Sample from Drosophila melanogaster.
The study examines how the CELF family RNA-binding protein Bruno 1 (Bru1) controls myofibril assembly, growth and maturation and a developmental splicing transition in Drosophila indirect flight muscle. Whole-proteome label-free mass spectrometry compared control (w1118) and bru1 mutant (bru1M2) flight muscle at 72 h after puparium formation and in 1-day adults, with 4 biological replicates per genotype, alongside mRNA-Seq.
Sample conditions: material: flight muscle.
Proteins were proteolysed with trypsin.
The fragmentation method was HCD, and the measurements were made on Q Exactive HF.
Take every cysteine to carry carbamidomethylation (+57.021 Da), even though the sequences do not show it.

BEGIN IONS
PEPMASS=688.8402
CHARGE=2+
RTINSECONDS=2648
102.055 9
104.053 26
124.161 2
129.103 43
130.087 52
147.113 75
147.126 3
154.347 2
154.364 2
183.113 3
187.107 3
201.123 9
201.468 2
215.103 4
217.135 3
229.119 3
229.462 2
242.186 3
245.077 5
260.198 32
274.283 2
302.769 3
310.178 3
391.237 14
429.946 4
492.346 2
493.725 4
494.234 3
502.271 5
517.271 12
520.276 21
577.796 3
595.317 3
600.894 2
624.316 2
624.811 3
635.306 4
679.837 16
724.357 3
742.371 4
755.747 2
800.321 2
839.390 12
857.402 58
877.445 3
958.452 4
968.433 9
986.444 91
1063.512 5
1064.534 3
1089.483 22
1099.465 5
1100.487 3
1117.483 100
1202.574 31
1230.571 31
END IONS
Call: EVDRLEDEMIK
How sure: very high, 99%
Mass error: +0.4 ppm | Measured neutral mass: 1375.666 Da | Residues whose order the peaks leave open: R4-E6
Peak identities:
* 1117.483 = b9
* 986.444 = b8
* 147.113 = y1
* 857.402 = b7
* 130.087 = y1-NH3
* 129.103 = y1-H2O
* 260.198 = y2
* 1230.571 = b10
* 1202.574 = a10
* 104.053 = Imm-M
* 1089.483 = a9
* 520.276 = y4
* 679.837 = p-H2O(2+)
* 391.237 = y3
* 517.271 = y8(2+)
* 839.390 = b7-H2O
* 968.433 = b8-H2O
* 102.055 = a1
* 201.123 = a2
* 1099.465 = b9-H2O
* 502.271 = y4-H2O
* 245.077 = internal ED
* 215.103 = internal VD
* 958.452 = a8
* 742.371 = b6
* 493.725 = b8(2+)
* 635.306 = y5
* 724.357 = b6-H2O
* 242.186 = y2-H2O
* 187.107 = internal VD-CO
* 595.317 = b5-H2O
* 229.119 = b2
* 624.316 = y10(2+)